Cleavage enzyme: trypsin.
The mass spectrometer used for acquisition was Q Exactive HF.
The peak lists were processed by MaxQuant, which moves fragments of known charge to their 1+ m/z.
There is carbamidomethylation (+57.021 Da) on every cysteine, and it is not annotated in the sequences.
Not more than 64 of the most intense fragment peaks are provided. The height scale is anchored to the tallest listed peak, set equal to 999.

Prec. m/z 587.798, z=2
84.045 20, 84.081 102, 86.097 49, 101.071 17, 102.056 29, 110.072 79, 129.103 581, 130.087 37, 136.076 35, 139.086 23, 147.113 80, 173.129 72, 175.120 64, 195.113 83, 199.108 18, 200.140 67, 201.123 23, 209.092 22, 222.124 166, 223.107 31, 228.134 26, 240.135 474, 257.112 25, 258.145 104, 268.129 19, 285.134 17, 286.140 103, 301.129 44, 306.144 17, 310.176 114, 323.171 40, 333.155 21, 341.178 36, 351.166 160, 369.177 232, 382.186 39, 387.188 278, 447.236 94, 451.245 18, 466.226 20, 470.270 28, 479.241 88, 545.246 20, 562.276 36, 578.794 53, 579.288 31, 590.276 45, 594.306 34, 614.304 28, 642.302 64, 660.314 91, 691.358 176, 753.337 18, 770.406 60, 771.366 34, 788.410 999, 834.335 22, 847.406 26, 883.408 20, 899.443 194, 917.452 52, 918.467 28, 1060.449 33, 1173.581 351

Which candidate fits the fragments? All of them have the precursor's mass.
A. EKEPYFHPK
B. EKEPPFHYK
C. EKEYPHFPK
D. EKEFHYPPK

Best fit: B

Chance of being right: 0.99
Labelled peaks:
84.045,immonium E-H2O
84.081,immonium K-NH3
102.056,a1
110.072,immonium H
129.103,y1-H2O
130.087,y1-NH3
136.076,immonium Y
147.113,y1
195.113,internal PP
240.135,b2-H2O
258.145,b2
285.134,internal FH
301.129,internal HY
310.176,y2
369.177,b3-H2O
382.186,internal PFH
387.188,b3
447.236,y3
466.226,b4-H2O
479.241,internal PPFH
578.794,precursor-H2O^2+
579.288,precursor-NH3^2+
594.306,y4
642.302,internal PPFHY
691.358,y5
788.410,y6
847.406,b7-H2O
899.443,y7-H2O
917.452,y7